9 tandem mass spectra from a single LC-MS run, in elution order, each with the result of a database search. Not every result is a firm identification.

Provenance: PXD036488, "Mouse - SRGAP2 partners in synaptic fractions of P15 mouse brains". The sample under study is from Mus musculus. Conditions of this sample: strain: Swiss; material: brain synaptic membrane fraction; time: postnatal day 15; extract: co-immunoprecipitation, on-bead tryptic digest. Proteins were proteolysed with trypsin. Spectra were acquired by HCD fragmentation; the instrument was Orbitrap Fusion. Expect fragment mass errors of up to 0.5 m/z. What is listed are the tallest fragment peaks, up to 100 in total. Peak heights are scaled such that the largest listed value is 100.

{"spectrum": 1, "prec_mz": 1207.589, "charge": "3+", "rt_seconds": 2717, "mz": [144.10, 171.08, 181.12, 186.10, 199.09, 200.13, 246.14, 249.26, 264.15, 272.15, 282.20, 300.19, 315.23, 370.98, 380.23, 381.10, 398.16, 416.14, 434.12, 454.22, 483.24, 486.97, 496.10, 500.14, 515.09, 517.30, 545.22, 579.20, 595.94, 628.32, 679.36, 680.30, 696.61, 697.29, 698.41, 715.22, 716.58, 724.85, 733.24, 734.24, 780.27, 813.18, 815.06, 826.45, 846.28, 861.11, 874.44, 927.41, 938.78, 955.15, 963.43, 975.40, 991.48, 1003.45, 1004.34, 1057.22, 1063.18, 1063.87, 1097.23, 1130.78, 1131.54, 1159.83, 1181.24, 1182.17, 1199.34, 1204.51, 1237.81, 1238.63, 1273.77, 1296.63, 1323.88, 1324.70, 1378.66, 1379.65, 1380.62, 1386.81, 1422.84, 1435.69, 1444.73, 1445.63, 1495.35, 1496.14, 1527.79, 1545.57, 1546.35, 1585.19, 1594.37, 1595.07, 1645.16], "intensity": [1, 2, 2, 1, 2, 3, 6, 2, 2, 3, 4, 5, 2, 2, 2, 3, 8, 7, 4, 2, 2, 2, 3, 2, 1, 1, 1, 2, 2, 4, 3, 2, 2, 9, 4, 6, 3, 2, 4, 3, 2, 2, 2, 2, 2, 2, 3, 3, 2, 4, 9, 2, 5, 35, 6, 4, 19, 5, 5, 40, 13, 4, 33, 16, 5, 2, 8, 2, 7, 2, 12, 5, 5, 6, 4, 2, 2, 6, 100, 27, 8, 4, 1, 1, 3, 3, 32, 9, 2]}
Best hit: unknown
Observed mass: 3619.745 Da

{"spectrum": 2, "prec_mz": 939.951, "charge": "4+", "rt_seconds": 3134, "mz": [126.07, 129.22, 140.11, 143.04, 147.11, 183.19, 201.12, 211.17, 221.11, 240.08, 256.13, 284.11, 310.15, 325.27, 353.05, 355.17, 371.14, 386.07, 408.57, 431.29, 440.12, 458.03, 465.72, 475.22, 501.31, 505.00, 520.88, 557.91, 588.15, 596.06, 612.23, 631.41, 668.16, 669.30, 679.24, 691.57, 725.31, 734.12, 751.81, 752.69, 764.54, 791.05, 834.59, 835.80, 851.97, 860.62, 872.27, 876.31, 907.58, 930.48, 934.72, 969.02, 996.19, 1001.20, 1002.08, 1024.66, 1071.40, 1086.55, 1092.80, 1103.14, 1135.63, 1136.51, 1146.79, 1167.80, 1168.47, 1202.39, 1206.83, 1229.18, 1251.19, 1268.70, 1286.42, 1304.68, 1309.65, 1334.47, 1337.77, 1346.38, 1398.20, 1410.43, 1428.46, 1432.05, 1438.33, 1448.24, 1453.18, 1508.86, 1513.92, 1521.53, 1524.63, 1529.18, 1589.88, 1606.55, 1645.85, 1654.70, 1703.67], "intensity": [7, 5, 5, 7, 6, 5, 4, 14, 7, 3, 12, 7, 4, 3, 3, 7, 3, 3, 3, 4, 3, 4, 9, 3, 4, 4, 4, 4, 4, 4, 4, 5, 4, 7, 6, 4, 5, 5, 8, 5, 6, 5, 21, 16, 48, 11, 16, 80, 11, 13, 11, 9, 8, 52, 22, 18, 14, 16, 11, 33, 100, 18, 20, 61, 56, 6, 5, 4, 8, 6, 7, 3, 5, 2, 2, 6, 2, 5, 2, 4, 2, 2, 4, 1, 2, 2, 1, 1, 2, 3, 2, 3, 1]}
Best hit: AAIPPPVYEEPDRPRS[+79.9663]PTGPSNSFLANM[+15.9949]GGTVAHK (30%); or AAIPPPVY[+79.9663]EEPDRPRSPTGPSNSFLANM[+15.9949]GGTVAHK (5%)
Observed mass: 3755.775 Da
Matched peaks (best match): {"b2": 143.04, "y1": 147.11, "b3": 256.13, "y2": 284.11, "b4": 353.05, "y3": 355.17, "y9 2+": 465.72, "y10 2+": 501.31, "y11 2+": 557.91, "y6": 612.23, "y7": 669.30, "y17 2+": 851.97, "y9": 930.48, "y10": 1001.20, "y10 13C": 1002.08, "y30 3+ or y31-H3PO4 3+": 1103.14, "y31 3+": 1135.63, "y32 3+": 1167.80, "y17": 1703.67}

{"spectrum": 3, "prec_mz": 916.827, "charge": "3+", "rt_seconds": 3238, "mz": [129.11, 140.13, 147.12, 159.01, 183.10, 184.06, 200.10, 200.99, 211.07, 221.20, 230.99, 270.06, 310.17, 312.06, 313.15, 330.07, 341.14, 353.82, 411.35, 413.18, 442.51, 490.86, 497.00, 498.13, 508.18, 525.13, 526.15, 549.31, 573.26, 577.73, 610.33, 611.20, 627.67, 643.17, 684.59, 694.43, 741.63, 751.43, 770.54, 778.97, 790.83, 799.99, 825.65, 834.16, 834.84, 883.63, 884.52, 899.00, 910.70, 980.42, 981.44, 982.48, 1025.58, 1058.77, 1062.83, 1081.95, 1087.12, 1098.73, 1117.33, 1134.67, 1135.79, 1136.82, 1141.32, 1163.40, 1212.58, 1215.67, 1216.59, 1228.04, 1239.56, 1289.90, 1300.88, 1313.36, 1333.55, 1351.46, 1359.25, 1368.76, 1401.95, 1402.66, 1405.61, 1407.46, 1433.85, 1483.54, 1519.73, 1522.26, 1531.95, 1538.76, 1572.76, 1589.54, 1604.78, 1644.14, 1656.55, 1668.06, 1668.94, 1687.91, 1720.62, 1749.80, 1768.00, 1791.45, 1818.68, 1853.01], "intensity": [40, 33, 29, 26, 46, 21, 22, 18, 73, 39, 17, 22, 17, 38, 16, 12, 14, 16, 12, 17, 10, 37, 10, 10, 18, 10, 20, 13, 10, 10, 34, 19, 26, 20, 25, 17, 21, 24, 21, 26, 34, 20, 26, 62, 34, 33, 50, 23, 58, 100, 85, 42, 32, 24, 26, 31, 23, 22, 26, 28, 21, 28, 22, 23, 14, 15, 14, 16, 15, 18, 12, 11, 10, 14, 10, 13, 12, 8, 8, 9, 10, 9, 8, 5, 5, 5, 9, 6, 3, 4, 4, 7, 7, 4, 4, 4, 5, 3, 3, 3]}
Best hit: LSTHSPFRTLNIN[+0.9840]GQVPTGDGPPLVK picked at isotope +2 (70%); or LSTHSPFRTLNINGQ[+0.9840]VPTGDGPPLVK picked at isotope +2 (10%); or LSTHSPFRTLN[+0.9840]INGQVPTGDGPPLVK picked at isotope +2 (5%)
Taxon: Mus musculus | Observed mass: 2747.459 Da (M+2 peak)
Matched peaks (best match): {"y1-H2O": 129.11, "y1": 147.12, "b2-H2O": 183.10, "b6 2+": 312.06, "y3-H2O": 341.14, "y9 2+": 442.51, "y10 2+": 490.86, "b5-H2O or b14-H2O 3+": 508.18, "b5": 526.15, "y6": 610.33, "b12 2+": 684.59, "b14 2+ or b7": 770.54, "b15-H2O 2+": 825.65, "b15 2+": 834.16, "y9": 883.63, "y10": 980.42, "y20 2+": 1062.83, "b25 2+": 1300.88, "b15": 1668.06, "b15 13C": 1668.94, "b16-NH3": 1749.80}

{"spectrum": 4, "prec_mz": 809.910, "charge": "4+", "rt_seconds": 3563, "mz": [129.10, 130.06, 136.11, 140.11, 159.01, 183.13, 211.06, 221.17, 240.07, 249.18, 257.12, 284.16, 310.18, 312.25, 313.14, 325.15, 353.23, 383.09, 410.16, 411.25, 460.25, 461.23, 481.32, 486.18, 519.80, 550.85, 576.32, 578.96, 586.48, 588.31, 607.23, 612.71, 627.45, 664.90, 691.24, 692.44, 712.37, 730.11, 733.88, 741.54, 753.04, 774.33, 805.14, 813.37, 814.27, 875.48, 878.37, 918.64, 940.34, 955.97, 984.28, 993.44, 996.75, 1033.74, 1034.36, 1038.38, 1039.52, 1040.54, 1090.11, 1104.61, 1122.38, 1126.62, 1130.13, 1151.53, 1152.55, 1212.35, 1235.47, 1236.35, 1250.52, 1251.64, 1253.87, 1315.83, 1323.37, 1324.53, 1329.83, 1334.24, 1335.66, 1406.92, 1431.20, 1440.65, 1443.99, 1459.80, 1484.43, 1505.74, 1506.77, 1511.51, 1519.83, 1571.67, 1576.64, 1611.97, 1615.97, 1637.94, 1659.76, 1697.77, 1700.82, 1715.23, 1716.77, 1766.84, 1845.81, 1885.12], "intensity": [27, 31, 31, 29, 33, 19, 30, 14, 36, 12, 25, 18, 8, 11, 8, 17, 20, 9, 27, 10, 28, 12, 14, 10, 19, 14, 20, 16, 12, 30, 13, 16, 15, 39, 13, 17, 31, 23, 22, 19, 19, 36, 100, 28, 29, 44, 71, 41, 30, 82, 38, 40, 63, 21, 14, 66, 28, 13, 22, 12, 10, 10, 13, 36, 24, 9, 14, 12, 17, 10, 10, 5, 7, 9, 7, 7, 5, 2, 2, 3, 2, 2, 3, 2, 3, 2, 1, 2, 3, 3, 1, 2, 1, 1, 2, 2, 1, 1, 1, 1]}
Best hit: QQIGAQEGGPFRAPSVETMVLYTGEKPSEK picked at isotope +2 (85%)
Modified residues: none | Formula: C141H224N38O47S | Intensity explained: 48% | Backbone bonds with an ion: 10 of 29 | Taxon: Mus musculus | Observed mass: 3235.611 Da (M+2 peak)
Matched peaks: {"y1-H2O or b2 2+": 129.10, "y1-NH3": 130.06, "Imm-Y": 136.11, "b2-NH3": 240.07, "b2": 257.12, "b3-NH3": 353.23, "b4-NH3": 410.16, "b4-NH3 13C": 411.25, "y4": 460.25, "y4 13C": 461.23, "y9 2+": 519.80, "y10 2+": 576.32, "y5": 588.31, "y12 2+": 691.24, "y7": 774.33, "precursor-H2O 4+": 805.14, "y8": 875.48, "b18-H2O 2+": 918.64, "y27 3+": 955.97, "b19 2+ or y28 3+": 993.44, "y9": 1038.38, "y9 13C": 1039.52, "b21-H2O 2+": 1090.11, "y10": 1151.53, "y10 13C": 1152.55, "y22 2+": 1212.35, "y11 or b24-H2O 2+": 1250.52, "b25 2+": 1324.53, "b15-H2O": 1506.77}

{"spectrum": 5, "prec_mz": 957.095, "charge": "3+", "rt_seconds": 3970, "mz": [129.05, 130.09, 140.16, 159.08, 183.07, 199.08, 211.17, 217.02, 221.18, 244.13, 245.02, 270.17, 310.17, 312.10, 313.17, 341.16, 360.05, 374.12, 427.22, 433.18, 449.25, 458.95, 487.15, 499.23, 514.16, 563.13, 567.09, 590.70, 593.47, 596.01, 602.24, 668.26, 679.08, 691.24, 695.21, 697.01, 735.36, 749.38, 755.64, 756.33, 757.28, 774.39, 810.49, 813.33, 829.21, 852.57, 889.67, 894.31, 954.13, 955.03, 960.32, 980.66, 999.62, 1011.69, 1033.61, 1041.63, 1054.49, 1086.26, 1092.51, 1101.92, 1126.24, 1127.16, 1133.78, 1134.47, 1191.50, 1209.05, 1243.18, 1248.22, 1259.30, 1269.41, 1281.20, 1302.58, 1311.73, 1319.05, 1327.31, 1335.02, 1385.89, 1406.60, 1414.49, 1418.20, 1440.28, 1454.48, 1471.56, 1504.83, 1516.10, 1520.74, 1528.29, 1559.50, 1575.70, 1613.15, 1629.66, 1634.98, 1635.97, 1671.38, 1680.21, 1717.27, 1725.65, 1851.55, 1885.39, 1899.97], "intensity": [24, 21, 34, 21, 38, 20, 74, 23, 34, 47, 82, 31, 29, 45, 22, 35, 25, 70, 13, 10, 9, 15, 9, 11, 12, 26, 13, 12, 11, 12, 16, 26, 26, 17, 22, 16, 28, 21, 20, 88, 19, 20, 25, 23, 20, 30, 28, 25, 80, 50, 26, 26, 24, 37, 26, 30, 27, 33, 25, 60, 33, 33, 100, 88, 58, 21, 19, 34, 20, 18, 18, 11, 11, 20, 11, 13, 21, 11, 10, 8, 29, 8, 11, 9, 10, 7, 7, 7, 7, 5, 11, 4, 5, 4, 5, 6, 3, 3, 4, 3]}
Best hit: DEELDPM[+15.9949]DPSSYSDAPRGTWSTGLPK picked at isotope +2 (90%)
Modified residues: oxidation on M7 | Formula: C122H183N31O47S | Intensity explained: 29% | Backbone bonds with an ion: 9 of 25 | Taxon: Mus musculus | Observed mass: 2868.263 Da (M+2 peak)
Matched peaks: {"y1-H2O": 129.05, "Imm-W": 159.08, "a2": 217.02, "y2": 244.13, "b2": 245.02, "b3": 374.12, "b4": 487.15, "y6 or b5": 602.24, "y21 3+": 756.33, "y8": 889.67, "y18 2+": 954.13, "y19 2+": 1011.69, "y21 2+ or b20 2+": 1133.78, "y22 2+": 1191.50, "y13": 1385.89}

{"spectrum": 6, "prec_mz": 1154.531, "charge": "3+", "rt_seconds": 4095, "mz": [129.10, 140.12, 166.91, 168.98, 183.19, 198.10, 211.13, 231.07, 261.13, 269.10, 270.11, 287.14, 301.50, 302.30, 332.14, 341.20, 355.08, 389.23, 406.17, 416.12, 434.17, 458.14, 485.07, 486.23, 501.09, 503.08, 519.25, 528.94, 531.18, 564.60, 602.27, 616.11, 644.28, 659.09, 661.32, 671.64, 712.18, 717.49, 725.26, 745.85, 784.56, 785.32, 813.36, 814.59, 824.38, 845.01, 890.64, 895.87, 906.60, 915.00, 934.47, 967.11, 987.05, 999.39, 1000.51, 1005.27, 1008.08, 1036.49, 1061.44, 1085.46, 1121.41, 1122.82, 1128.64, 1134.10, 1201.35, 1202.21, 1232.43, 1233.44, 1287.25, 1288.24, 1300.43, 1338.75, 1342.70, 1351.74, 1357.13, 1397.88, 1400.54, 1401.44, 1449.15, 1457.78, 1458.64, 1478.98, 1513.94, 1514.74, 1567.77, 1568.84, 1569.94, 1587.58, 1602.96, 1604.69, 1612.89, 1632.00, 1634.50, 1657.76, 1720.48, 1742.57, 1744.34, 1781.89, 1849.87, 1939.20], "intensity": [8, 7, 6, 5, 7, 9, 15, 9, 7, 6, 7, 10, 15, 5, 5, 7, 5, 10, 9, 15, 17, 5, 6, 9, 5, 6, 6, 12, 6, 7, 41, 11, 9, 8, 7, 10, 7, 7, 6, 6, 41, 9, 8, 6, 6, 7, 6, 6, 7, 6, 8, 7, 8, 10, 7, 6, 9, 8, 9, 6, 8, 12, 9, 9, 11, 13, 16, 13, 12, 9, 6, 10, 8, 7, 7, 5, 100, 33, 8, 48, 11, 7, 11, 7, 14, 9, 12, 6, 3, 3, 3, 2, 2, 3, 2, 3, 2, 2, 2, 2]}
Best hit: AGSAFLNPEGDSSTEAEN[+0.9840]DPQLTFYTDPSRSR picked at isotope +1 (45%); or AGSAFLNPEGDSSTEAENDPQLTFYTDPSRSR picked at isotope +2 (35%); or AGSAFLNPEGDSSTEAENDPQ[+0.9840]LTFYTDPSRSR picked at isotope +1 (5%)
Taxon: Mus musculus | Observed mass: 3460.571 Da (M+1 peak)
Matched peaks (best match): {"b2": 129.10, "b3-H2O": 198.10, "b4-H2O": 269.10, "b4": 287.14, "y5 2+": 301.50, "a5": 406.17, "b5-H2O": 416.12, "b5": 434.17, "a6": 519.25, "y5": 602.27, "b7-NH3": 644.28, "b7": 661.32, "y13 2+": 784.56, "b20-H2O 2+": 987.05, "y17 2+": 999.39, "y9": 1128.64, "y21 2+": 1201.35, "y11": 1342.70, "y25 2+": 1400.54, "y26 2+": 1457.78, "y13": 1567.77, "y13 13C": 1568.84, "y30-H2O 2+": 1657.76}

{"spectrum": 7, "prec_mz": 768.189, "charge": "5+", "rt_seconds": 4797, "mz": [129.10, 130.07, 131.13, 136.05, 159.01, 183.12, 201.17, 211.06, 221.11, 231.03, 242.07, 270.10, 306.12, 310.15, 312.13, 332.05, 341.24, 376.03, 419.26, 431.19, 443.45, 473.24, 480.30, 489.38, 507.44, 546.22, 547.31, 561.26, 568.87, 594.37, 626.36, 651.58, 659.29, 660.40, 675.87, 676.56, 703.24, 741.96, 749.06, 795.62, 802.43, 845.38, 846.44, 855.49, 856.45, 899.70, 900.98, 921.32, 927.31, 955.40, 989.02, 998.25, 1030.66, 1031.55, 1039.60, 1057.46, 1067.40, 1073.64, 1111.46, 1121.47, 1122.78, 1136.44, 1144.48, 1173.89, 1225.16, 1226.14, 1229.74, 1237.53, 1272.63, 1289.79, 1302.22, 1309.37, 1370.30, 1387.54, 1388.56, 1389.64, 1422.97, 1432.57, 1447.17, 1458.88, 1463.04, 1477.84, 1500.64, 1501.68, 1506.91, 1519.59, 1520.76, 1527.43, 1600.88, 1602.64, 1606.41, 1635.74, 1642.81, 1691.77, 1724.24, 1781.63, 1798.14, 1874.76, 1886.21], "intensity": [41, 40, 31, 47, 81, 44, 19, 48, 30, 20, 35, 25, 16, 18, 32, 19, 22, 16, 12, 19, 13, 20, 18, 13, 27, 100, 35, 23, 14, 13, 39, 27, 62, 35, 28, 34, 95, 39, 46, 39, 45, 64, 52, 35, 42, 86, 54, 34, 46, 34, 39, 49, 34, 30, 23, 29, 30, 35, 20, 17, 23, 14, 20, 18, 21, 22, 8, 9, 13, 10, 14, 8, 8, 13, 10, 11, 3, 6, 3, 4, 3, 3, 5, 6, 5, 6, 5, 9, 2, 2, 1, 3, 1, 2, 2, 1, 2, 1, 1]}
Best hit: LQGAHLTSILSHEEQMFVNRVGHDYQWIGLNDK picked at isotope +1 (95%)
Modified residues: none | Formula: C170H259N49O51S | Intensity explained: 38% | Backbone bonds with an ion: 14 of 32 | Taxon: Mus musculus | Observed mass: 3835.909 Da (M+1 peak)
Matched peaks: {"y1-H2O": 129.10, "Imm-Y": 136.05, "Imm-W": 159.01, "b2": 242.07, "y3": 376.03, "y4": 489.38, "b5": 507.44, "y5": 546.22, "y5 13C": 547.31, "b11 2+": 561.26, "y9 2+": 568.87, "y10 2+": 626.36, "y6": 659.29, "y6 13C": 660.40, "b7-H2O": 703.24, "y7": 845.38, "b24 3+": 900.98, "b9": 921.32, "b25 3+ or y8-H2O": 955.40, "b11": 1121.47, "y9": 1136.44, "y21 2+": 1289.79, "b13": 1387.54, "b25-H2O 2+": 1422.97, "b25 2+": 1432.57}

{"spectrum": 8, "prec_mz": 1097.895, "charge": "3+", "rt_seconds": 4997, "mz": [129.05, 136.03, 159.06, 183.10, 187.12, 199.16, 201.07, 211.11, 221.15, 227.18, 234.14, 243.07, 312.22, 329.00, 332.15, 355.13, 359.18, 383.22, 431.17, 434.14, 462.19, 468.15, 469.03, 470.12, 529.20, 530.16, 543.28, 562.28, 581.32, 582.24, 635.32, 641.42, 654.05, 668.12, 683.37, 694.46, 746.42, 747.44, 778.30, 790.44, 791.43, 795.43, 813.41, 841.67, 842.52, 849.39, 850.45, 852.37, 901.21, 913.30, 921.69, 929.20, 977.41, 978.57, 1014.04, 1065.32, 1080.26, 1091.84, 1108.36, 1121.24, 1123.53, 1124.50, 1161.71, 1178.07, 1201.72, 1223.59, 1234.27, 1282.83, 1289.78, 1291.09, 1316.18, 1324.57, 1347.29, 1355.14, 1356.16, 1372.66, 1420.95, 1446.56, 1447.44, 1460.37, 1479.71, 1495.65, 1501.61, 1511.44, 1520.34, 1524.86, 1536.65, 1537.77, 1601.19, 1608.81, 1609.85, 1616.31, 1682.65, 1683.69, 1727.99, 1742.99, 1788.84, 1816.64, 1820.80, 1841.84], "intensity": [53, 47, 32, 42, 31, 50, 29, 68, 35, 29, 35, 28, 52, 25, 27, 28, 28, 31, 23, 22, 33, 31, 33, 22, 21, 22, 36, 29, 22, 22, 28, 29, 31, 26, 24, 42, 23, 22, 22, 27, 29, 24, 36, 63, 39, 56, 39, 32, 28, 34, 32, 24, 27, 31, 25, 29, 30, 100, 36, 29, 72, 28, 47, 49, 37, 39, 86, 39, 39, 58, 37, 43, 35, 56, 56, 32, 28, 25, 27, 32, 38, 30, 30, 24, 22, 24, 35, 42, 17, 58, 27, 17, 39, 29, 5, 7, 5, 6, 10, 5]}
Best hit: LLQNLEILQRTQSAPNFTDMQANCVDISK picked at isotope +1 (75%); or LLQNLEILQRTQSAPN[+0.9840]FTDMQANCVDISK (25%)
Taxon: Mus musculus | Observed mass: 3290.663 Da (M+1 peak)
Matched peaks (best match): {"y1-H2O": 129.05, "a2": 199.16, "b2": 227.18, "y2": 234.14, "b3": 355.13, "y4": 462.19, "b5": 582.24, "a6": 683.37, "y7": 778.30, "y15 2+": 841.67, "y8": 849.39, "y8 13C": 850.45, "y9": 977.41, "y10": 1108.36, "y11": 1223.59, "y22 2+": 1234.27, "y23 2+": 1291.09, "y12": 1324.57, "y24 2+": 1355.14, "b27-H2O 2+": 1520.34, "b13": 1537.77, "b14": 1608.81, "b14 13C": 1609.85, "y15": 1682.65, "y15 13C": 1683.69}

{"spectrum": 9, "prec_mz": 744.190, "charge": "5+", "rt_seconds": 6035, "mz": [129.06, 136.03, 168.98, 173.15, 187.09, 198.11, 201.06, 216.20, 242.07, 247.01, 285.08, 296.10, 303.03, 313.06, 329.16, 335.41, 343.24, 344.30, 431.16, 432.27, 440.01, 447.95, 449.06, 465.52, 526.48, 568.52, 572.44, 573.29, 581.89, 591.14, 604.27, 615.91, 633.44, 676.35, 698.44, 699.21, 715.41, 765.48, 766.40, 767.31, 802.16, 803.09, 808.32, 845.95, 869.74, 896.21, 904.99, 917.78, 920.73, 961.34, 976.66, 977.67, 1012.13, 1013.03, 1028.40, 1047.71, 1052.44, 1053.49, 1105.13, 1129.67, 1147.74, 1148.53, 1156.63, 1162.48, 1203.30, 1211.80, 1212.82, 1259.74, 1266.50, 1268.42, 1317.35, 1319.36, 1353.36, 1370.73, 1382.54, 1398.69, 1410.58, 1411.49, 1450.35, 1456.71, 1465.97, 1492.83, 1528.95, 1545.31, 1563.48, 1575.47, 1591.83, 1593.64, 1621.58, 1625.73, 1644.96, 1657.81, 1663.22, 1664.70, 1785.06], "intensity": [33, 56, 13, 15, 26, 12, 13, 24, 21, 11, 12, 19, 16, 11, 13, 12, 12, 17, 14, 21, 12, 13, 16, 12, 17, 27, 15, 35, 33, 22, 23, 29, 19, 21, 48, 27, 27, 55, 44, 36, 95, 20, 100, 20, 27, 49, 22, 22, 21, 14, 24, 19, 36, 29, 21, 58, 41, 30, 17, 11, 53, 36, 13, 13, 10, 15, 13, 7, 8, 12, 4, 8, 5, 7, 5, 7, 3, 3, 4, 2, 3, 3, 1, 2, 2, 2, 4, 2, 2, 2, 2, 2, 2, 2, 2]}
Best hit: QYKPVVYSNTIQSLAAIVRAMDTLGVEYGDKER picked at isotope +2 (95%)
Modified residues: none | Formula: C164H264N44O52S | Intensity explained: 38% | Backbone bonds with an ion: 14 of 32 | Taxon: Mus musculus | Observed mass: 3715.914 Da (M+2 peak)
Matched peaks: {"Imm-Y": 136.03, "y3": 432.27, "y5": 604.27, "b6": 715.41, "y21 3+": 765.48, "y6": 767.31, "y22 3+": 808.32, "y23 3+": 845.95, "y7": 896.21, "y25 3+": 917.78, "y17 2+": 976.66, "y18 2+": 1012.13, "y19 2+": 1047.71, "y9": 1052.44, "y9 13C": 1053.49, "y21 2+": 1147.74, "b10-H2O": 1162.48, "y22 2+": 1211.80, "y11": 1266.50, "y23 2+": 1268.42, "y32-H2O 2+": 1785.06}